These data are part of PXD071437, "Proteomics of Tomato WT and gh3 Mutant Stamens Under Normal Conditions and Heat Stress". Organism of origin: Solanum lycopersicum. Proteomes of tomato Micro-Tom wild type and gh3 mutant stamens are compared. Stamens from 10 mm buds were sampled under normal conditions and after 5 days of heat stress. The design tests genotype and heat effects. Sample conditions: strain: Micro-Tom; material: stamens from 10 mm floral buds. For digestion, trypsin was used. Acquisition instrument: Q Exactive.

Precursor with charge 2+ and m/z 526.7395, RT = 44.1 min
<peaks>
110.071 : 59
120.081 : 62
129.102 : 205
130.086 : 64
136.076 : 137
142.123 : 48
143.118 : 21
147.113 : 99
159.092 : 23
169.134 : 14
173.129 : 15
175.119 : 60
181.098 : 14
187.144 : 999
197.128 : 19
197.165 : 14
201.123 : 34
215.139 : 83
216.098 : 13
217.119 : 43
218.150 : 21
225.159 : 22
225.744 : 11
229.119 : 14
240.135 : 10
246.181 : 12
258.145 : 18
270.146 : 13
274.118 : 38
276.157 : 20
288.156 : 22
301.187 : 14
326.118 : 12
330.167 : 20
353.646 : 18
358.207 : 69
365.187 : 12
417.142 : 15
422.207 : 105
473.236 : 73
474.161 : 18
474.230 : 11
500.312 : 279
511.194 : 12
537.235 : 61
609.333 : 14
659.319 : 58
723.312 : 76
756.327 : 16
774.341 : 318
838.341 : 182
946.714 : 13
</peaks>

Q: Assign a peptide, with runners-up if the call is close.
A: TIDWDGM(ox)AK [almost certain, 99%]

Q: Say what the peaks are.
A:
y1: 147.113
y2: 218.150
y3: 365.187
y4: 422.207
y5: 537.235
y6: 723.312
y7: 838.341
b2: 215.139
b3: 330.167
y1-H2O: 129.102
y1-NH3: 130.086
y2-NH3: 201.123
y3-CH4SO: 301.187
y4-CH4SO: 358.207
y5-CH4SO: 473.236
y6-CH4SO: 659.319
y6-NH3++: 353.646
y7-CH4SO: 774.341
b2-H2O: 197.128
a2: 187.144
int. ID: 229.119
int. DWD: 417.142
int. DWDG: 474.161
imm(W): 159.092